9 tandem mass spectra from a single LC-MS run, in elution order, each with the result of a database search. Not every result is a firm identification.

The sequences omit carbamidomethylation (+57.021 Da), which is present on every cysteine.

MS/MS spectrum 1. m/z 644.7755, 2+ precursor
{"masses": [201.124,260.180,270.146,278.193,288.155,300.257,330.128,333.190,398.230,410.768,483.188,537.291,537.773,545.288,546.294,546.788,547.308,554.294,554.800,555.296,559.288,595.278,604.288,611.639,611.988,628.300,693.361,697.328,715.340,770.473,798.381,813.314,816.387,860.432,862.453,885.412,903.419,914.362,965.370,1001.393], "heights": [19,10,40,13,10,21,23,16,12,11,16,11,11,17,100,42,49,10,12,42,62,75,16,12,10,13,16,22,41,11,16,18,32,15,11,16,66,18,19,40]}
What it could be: {"SSLSTSS[Phospho]PESAR": "95%"}
Modifications: phosphorylation on S7
Peaks accounted for: b3-H2O 270.146, b3 288.155, y3 333.190, y5 559.288, y6-H3PO4 628.300, y7-H3PO4 715.340, y7 813.314, y8-H3PO4 816.387, y9-H3PO4 903.419, y8 914.362, y9 1001.393

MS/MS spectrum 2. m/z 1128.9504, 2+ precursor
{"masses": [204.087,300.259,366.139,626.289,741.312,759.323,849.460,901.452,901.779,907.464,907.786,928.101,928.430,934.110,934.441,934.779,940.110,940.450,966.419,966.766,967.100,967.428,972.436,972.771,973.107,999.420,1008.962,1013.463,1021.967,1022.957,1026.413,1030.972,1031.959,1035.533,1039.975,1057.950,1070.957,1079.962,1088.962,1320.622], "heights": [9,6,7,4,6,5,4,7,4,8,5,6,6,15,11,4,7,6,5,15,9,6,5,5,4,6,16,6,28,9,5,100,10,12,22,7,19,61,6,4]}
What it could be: {"REEQT[Phospho]DTS[Phospho]DGESVTHHIR": "35%", "REEQTDT[Phospho]S[Phospho]DGESVTHHIR": "15%", "REEQT[Phospho]DT[Phospho]SDGESVTHHIR": "10%"}
Peaks accounted for, taking the likeliest candidate: b5-H3PO4 626.289, b6-H3PO4 741.312, y7 849.460, y9 1035.533, precursor-H3PO4^2 1079.962, y12-H3PO4 1320.622

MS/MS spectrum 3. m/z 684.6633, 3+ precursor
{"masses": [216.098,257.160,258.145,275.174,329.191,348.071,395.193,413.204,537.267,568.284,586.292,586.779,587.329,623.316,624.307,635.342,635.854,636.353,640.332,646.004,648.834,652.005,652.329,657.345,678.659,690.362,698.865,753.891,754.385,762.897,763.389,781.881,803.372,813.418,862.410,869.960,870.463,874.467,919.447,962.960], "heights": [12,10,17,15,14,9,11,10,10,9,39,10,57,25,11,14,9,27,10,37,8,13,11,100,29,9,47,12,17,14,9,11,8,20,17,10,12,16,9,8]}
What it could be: {"QSLTQT[Phospho]PGREPSTSQVQK": "90%"}
Modifications: phosphorylation on T6
Peaks accounted for: b2 216.098, y2-H2O 257.160, y2-NH3 258.145, y2 275.174, b4-NH3 413.204, y12-NH3^2 648.834, precursor-H3PO4^3 652.005, y12^2 657.345, precursor-H2O^3 678.659, y13-H3PO4^2 698.865, y14-H3PO4^2 762.897, y14-NH3^2 803.372, y15-H3PO4^2 813.418, y15^2 862.410, y16-H3PO4^2 869.960, y16-H3PO4^2 isotope 870.463, y8 874.467

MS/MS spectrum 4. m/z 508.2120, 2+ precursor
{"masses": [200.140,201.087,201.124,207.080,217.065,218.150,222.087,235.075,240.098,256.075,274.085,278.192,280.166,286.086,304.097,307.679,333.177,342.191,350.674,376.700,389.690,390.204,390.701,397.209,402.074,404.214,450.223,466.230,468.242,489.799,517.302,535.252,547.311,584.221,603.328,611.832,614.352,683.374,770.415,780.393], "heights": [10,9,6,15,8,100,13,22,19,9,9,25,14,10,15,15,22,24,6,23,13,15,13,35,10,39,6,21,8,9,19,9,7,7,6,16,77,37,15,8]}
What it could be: {"M[Oxidation]SS[Phospho]PLADAK": "99%"}
Modifications: oxidation on M1 and phosphorylation on S3
Peaks accounted for: y2-H2O 200.140, y2-NH3 201.124, a2 207.080, b2-H2O 217.065, y2 218.150, b2 235.075, b3-H3PO4 304.097, y6^2 307.679, y3 333.177, y7-H3PO4^2 342.191, int PLAD 397.209, b3 402.074, y4 404.214, y5 517.302, y6 614.352, y7-H3PO4 683.374

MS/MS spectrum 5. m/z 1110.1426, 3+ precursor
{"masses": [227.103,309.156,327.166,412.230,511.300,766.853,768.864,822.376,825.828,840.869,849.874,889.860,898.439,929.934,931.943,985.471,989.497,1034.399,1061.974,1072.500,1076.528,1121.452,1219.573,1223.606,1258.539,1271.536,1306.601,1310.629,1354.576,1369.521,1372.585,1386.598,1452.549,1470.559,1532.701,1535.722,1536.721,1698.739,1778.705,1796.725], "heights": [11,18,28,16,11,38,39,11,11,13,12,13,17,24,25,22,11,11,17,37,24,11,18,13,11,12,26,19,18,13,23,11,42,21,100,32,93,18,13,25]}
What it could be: {"T[Phospho]NSDSALHQSTM[Oxidation]TPTQPESFSSGSQDVHQK": "50%", "TNSDS[Phospho]ALHQSTM[Oxidation]TPTQPESFSSGSQDVHQK": "20%", "TNS[Phospho]DSALHQSTM[Oxidation]TPTQPESFSSGSQDVHQK": "20%"}
Peaks accounted for, taking the likeliest candidate: int PE 227.103, int PTQ-H2O 309.156, int PTQ 327.166, y3 412.230, y4 511.300, y14^2 766.853, y15-NH3^2 822.376, b15-H2O^2 825.828, b16-H3PO4^2 849.874, b16-H2O^2 889.860, y8 898.439, y17^2 929.934, y9 985.471, b9 1034.399, y10 1072.500, y11 1219.573, b12-H3PO4 1271.536, y12 1306.601, b12 1369.521, b13-H3PO4 1372.585, b13-H2O 1452.549, b13 1470.559, y14 1532.701, b16-H3PO4 1698.739, b16-H2O 1778.705, b16 1796.725

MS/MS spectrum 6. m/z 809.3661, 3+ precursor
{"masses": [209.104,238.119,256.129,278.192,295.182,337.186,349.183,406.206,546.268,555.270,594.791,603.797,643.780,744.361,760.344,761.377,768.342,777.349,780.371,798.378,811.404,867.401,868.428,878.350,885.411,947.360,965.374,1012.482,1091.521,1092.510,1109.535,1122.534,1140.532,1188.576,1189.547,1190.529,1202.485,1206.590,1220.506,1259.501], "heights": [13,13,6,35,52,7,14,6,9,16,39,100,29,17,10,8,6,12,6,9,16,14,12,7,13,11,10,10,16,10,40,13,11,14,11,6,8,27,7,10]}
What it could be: {"AHS[Phospho]LM[Oxidation]ELSPSAPPGGSPHLDSSR": "70%", "AHSLM[Oxidation]ELS[Phospho]PSAPPGGSPHLDSSR": "15%"}
Peaks accounted for, taking the likeliest candidate: b2 209.104, int PSA-H2O 238.119, int PSA 256.129, y3 349.183, y7^2 406.206, y11-H2O^2 546.268, y11^2 555.270, y12-H2O^2 594.791, y12^2 603.797, b7-H3PO4 780.371, y7 811.404, b8-H3PO4 867.401, b7 878.350, b8 965.374, y10 1012.482, y11-H2O 1091.521, y11-NH3 1092.510, y11 1109.535, b11-H3PO4 1122.534, y12-H2O 1188.576, b11-H2O 1202.485, y12 1206.590, b11 1220.506

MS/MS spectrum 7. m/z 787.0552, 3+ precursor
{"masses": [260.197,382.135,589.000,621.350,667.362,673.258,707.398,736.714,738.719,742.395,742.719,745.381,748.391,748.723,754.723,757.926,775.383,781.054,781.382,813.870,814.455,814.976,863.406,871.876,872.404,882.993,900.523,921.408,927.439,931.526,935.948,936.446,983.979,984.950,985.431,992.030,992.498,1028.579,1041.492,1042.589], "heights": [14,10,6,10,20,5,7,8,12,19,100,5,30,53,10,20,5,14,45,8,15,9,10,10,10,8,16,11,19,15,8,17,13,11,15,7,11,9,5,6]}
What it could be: {"QDSS[Phospho]PHLTSQRPVDMVQLLK": "70%", "QDS[Phospho]SPHLTSQRPVDMVQLLK": "20%"}
Peaks accounted for, taking the likeliest candidate: y2 260.197, y12^2 707.398, y13^2 757.926, precursor-H2O^3 781.054, precursor-NH3^3 781.382, y14^2 814.455, b15-NH3^2 871.876, y15^2 882.993, b16-NH3^2 921.408, y16^2 931.526, b17-H2O^2 984.950, b17-NH3^2 985.431, b18-H2O^2 1041.492, y9 1042.589

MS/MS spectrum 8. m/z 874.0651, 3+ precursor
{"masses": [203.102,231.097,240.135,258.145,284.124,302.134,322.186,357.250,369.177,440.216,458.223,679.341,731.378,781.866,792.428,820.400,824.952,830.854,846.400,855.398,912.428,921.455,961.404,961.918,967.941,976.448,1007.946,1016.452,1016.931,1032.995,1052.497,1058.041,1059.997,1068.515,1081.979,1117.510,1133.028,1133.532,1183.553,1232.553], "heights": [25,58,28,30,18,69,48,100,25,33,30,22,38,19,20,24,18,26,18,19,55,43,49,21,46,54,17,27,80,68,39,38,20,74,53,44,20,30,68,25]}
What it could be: {"GVTEAIQNFS[Phospho]FRSQEDMNEPLK": "50%", "GVTEAIQNFSFRS[Phospho]QEDMNEPLK": "45%"}
Peaks accounted for, taking the likeliest candidate: int TE-CO 203.102, int TE 231.097, b3-H2O 240.135, b3 258.145, int TEA-H2O 284.124, int TEA 302.134, y3 357.250, b4-H2O 369.177, b5-H2O 440.216, b5 458.223, y6 731.378, y13-H3PO4^2 781.866, y13^2 830.854, y7 846.400, y14-H3PO4^2 855.398, y15-H3PO4^2 912.428, y15^2 961.404, y16-H3PO4^2 976.448, y16-NH3^2 1016.931, y17-H3PO4^2 1032.995, y18-H3PO4^2 1068.515, y17^2 1081.979, y18^2 1117.510, y19-H3PO4^2 1133.028, y19-H3PO4^2 isotope 1133.532, y20-H3PO4^2 1183.553, y20^2 1232.553

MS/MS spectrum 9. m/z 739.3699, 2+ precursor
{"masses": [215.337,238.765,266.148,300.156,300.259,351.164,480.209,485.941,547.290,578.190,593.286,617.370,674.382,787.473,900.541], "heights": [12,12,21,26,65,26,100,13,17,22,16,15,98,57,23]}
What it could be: {"[Gln->pyro-Glu]-QS[Phospho]LGELIGTLNAAK": "90%"}
Modifications: cyclisation to pyroglutamate on the N-terminus and phosphorylation on S2
Peaks accounted for: int LGE 300.156, b4-H3PO4 351.164, b5-H3PO4 480.209, b5 578.190, b6-H3PO4 593.286, y6 617.370, y7 674.382, y8 787.473, y9 900.541

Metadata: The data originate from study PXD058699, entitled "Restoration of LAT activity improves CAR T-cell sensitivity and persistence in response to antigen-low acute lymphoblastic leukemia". Sample source (organism): Homo sapiens. The enzyme used for digestion was trypsin. Acquisition: HCD on Q Exactive HF-X.